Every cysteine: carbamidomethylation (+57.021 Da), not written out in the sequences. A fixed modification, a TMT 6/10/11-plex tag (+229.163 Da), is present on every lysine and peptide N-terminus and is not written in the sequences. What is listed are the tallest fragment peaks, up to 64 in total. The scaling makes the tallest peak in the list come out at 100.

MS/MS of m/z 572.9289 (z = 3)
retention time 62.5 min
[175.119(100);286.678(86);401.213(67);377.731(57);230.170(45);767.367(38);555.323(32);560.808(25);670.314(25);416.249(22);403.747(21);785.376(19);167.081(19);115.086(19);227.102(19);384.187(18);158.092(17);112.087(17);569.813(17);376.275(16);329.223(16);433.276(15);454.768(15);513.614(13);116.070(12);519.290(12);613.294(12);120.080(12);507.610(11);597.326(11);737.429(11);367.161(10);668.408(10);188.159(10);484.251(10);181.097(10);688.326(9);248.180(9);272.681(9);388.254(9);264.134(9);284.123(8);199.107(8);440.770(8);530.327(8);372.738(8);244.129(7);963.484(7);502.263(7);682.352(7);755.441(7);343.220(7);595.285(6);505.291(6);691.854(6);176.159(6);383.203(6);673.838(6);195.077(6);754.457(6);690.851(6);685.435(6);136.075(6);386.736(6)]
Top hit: WRLS(+79.97)PGET(+79.97)PER
Match probability: 99%
Other candidates: none found
Error: +0.7 ppm
Explained intensity: 61%
Bond coverage: 5 of 10
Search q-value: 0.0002
Protein match: Phostensin (PPP1R18, Q6NYC8)
Neutral mass: 1715.765 Da
Ions assigned: 175.119 is y1, 401.213 is y3, 416.249 is b1, 286.678 is b2++, 685.435 is b3, 343.220 is b3++, 158.092 is y1-NH3, 383.203 is y3-H2O, 384.187 is y3-NH3, 484.251 is y4-H3PO4, 613.294 is y5-H3PO4, 670.314 is y6-H3PO4, 767.367 is y7-H3PO4, 555.323 is b2-NH3, 668.408 is b3-NH3, 754.457 is b4-H3PO4, 377.731 is b4-H3PO4++, 454.768 is b6-H3PO4++, 519.290 is b7-H3PO4++, 388.254 is a1, 199.107 is int PE-CO, 227.102 is int PE, 284.123 is int PGE, 112.087 is immonium R-NH3, 230.170 is tag ion

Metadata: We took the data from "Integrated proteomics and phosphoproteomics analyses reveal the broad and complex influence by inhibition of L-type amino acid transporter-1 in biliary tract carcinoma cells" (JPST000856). The analysed material came from Homo sapiens. Conditions of this sample: strain: KKU-100; material: biliary tract cancer cells; extract: IMAC phosphopeptide enrichment. The digest was prepared with trypsin. The mass spectrometer was Q Exactive.